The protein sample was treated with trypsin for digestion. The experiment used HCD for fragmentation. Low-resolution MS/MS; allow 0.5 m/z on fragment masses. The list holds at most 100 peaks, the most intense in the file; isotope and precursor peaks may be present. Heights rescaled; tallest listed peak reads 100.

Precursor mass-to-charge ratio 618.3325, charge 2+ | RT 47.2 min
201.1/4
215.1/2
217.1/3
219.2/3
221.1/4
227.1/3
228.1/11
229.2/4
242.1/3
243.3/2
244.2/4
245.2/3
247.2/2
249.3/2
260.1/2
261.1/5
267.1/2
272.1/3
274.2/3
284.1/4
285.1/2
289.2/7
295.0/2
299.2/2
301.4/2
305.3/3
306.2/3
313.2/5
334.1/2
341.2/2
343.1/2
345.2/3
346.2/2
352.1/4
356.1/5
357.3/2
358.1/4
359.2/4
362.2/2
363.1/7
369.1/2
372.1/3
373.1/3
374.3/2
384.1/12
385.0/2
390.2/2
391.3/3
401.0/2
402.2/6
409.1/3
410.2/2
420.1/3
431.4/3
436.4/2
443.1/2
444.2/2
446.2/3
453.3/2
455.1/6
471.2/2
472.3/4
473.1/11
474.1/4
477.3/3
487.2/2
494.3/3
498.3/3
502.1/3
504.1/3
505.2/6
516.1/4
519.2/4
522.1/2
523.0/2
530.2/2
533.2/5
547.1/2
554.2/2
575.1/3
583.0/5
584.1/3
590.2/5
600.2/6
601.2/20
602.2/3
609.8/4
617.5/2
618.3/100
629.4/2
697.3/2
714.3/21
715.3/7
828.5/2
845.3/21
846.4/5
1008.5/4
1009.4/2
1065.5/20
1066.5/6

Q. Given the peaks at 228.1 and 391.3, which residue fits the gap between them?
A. Subtraction gives 163.2, which matches the residue mass of tyrosine (Y) (163.1).

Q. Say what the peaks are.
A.
289.2 y2 +NR
402.2 y3 +L
473.1 y4 +A
601.2 y5 +Q
714.3 y6 +L
845.3 y7 +M
1008.5 y8 +Y
1065.5 y9 +G
228.1 b3 +GIG
391.3 b4 +Y
522.1 b5 +M
384.1 y3-18
455.1 y4-18
504.1 b5-18
363.1 a4
385.0 y3-18+i
474.1 y4+i
602.2 y5+i
715.3 y6+i
846.4 y7+i
1009.4 y8+i
1066.5 y9+i

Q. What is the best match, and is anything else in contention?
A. GIGYMLQALNR (0.99)